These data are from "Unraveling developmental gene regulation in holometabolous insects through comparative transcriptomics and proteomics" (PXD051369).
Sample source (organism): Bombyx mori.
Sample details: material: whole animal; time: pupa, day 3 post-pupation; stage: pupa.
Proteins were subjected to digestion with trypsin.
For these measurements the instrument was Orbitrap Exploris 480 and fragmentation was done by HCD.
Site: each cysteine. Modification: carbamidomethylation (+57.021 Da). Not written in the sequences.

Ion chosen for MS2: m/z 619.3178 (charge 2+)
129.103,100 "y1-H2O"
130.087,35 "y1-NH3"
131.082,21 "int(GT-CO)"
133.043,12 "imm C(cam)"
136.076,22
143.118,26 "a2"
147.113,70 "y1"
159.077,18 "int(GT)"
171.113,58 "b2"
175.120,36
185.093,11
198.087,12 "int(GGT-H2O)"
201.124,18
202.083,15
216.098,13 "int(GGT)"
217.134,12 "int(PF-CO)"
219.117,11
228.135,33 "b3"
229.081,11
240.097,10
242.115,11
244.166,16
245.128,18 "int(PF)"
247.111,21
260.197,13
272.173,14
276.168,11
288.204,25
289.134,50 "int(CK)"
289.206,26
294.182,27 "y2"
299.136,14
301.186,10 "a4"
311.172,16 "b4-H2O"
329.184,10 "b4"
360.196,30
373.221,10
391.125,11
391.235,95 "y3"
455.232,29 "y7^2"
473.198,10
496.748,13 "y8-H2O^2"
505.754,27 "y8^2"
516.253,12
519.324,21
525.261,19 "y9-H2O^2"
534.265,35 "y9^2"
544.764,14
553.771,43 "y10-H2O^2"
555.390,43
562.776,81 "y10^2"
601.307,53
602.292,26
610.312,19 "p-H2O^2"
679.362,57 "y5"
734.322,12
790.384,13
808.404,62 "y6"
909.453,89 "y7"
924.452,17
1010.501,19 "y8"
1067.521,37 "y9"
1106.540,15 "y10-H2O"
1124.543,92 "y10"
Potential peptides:
1. LGGTTECKPFK (prob. 99%)
Modified residues: only the fixed ones; Explained intensity: 70%; Cleavages seen: 9 of 10; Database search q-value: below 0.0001; Order not fixed by the main ion series: C7-K8